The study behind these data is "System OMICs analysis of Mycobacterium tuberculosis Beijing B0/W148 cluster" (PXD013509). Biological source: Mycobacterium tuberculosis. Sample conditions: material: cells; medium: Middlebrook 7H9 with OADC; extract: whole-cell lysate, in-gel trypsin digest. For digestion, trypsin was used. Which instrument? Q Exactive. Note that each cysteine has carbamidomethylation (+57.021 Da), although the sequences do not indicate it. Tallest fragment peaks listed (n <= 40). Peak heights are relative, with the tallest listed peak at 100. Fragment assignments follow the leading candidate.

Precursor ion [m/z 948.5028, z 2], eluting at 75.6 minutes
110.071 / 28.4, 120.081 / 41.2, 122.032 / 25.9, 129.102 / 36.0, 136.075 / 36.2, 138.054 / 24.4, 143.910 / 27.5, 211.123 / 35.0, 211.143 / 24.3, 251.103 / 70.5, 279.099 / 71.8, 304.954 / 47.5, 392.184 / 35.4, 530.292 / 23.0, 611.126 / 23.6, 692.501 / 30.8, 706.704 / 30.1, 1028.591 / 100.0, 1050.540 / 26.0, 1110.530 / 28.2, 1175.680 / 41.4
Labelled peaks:
1028.591: y10
1175.680: y11 +F
279.099: b2 +DY
392.184: b3 +L
129.102: y1-H2O
251.103: a2
211.143: internal-PI
120.081: imm(F)
136.075: imm(Y)
Candidates, best first:
#1 DYLTDLFPILELGTSAK, probability 90%
Mass error: -0.9 ppm
Explained intensity: 57%